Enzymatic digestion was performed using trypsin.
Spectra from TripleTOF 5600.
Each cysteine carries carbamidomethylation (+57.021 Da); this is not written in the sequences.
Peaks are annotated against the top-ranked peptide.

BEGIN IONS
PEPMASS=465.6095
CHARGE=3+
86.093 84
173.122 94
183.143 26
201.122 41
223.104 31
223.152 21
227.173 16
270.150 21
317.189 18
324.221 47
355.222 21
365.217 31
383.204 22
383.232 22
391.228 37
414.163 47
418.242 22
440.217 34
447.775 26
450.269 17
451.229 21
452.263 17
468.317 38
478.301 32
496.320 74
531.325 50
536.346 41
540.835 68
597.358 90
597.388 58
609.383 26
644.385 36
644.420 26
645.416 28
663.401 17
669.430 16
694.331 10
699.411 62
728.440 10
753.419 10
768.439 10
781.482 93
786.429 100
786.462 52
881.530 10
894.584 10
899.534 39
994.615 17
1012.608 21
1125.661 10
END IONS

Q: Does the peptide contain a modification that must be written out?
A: Negative.

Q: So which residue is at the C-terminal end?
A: Residue: lysine (K).

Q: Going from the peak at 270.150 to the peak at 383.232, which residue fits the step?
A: Gap 113.082: leucine or isoleucine (L/I), residue mass 113.084.

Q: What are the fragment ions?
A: 536.346 is y(4) | 699.411 is y(5) +Y | 786.429 is y(6) +S | 899.534 is y(7) +L | 450.269 is y(7)²⁺ | 1012.608 is y(8) +L | 270.150 is b(3) +TAP | 383.232 is b(4) +L | 496.320 is b(5) +L | 768.439 is y(6)-H2O | 881.530 is y(7)-H2O | 994.615 is y(8)-H2O | 365.217 is b(4)-H2O | 478.301 is b(5)-H2O

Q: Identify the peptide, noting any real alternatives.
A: TAPLLLSYYLIK
Confidence: high, 99%
Competing matches: none

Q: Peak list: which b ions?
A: b3, b4 and b5.

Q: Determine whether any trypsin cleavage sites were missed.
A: No site was missed.

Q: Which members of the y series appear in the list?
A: y4, y5, y6, y7 and y8.

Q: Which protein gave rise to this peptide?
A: Nuclear pore complex protein Nup160 (NUP160, Q12769), residues 766 to 777.